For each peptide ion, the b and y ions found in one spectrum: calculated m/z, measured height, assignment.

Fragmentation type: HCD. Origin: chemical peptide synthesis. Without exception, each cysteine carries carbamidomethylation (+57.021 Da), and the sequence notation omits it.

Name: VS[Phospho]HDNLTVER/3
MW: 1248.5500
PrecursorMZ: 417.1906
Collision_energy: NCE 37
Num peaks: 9
175.1190 879 y1
202.1186 30 y3^2+
304.1616 470 y2
317.1050 30 b5^2+
403.2299 999 y3
504.2776 849 y4
617.3617 70 y5
731.4046 70 y6
846.4316 90 y7

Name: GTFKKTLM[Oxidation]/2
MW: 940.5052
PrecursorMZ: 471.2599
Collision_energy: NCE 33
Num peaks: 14
159.0764 227 b2
166.0532 999 y1
279.1373 182 y2
380.1850 68 y3
388.7369 68 b7^2+
392.2253 375 y6^2+
434.2398 57 b4
442.7491 193 y7^2+
508.2799 431 y4
562.3348 91 b5
636.3749 659 y5
663.3824 102 b6
776.4665 102 b7
783.4433 500 y6

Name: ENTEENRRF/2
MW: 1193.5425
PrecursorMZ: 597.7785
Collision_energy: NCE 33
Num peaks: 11
166.0863 100 y1
244.0928 150 b2
296.6693 350 y4^2+
322.1874 150 y2
361.1906 250 y5^2+
425.7119 50 y6^2+
476.2358 150 y7^2+
515.2390 999 b8^2+
533.2573 749 y8^2+
592.3314 100 y4
873.3697 100 b7

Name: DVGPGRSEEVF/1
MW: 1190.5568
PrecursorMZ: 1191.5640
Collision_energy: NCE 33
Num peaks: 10
426.1983 10 b5
582.2994 100 b6
669.3315 20 b7
766.3730 20 y6
798.3741 70 b8
920.4472 50 y8
927.4166 200 b9
977.4687 70 y9
1026.4851 70 b10
1076.5371 999 y10

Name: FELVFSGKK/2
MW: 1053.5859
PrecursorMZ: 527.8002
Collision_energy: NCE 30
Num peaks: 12
147.1128 210 y1
275.2078 30 y2
277.1183 799 b2
332.2292 50 y3
389.7447 50 y7^2+
390.2024 270 b3
419.2613 160 y4
489.2708 30 b4
566.3297 519 y5
665.3981 509 y6
778.4822 999 y7
907.5247 240 y8